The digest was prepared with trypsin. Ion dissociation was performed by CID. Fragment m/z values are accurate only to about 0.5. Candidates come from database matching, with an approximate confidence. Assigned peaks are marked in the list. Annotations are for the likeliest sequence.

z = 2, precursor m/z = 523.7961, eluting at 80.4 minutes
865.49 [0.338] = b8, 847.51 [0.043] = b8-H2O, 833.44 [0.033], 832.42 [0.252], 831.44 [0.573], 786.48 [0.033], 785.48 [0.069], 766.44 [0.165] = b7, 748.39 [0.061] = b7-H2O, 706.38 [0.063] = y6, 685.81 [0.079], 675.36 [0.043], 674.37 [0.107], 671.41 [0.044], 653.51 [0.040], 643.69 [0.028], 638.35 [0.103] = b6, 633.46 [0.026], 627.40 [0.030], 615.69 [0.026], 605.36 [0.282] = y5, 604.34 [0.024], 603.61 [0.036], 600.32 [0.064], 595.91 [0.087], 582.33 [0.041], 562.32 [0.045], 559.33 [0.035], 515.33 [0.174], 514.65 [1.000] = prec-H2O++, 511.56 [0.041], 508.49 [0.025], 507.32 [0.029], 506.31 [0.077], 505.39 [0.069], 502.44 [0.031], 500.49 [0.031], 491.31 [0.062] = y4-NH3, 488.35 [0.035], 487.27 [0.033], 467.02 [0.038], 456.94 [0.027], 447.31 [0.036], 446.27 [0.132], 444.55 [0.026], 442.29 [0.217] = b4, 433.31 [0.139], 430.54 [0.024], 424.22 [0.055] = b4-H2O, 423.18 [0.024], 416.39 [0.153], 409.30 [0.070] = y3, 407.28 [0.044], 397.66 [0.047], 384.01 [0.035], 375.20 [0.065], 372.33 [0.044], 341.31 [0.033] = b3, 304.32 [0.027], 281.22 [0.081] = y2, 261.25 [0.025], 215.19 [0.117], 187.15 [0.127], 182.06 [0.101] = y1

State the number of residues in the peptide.
Its length is 9 residues.

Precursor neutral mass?
That works out to 1045.578 Da: (m/z − 1.00728) × 2.

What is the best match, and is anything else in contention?
LVQTPVQVY, probability 0.99